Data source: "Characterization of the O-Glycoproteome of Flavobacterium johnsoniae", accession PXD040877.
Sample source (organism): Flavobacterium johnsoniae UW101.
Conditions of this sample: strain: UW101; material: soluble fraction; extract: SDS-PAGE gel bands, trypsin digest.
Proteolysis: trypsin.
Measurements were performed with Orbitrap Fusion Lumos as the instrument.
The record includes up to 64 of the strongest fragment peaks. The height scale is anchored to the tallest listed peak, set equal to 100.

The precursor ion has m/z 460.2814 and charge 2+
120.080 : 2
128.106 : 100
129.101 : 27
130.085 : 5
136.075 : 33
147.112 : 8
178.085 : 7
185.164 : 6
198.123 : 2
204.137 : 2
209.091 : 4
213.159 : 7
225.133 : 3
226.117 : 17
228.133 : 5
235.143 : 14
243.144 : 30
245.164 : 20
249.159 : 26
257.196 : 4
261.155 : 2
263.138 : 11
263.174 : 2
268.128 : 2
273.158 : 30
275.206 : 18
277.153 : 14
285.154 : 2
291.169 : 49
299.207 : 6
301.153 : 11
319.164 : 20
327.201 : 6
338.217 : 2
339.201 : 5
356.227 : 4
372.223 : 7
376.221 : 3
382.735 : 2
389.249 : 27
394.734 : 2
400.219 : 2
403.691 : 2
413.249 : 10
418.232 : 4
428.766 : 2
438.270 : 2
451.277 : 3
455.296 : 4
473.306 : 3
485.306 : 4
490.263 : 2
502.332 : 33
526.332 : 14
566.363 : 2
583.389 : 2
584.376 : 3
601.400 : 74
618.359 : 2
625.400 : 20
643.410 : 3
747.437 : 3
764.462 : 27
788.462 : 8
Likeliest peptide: (ac)-LYVINKK (confidence 0.75); else anything else (confidence 0.25)
Observed mass: 918.548 Da
Explained peaks:
128.106: a1
601.400: y5
291.169: a2
136.075: immonium Y
502.332: y4
243.144: int(NK)
129.101: y1-H2O
764.462: y6
389.249: y3
319.164: b2
275.206: y2
235.143: int(YV-CO)
301.153: b2-H2O
263.138: int(YV)
147.112: y1
213.159: int(VI)
372.223: y3-NH3
185.164: int(VI-CO)
327.201: int(VIN)
228.133: int(IN)
130.085: y1-NH3
455.296: int(VINK)
418.232: b3
257.196: y2-H2O
356.227: int(INK)
485.306: y4-NH3
376.221: int(YVI)
584.376: y5-NH3
451.277: p-H2O(2+)
747.437: y6-NH3
490.263: int(YVIN)
382.735: y6(2+)
400.219: b3-H2O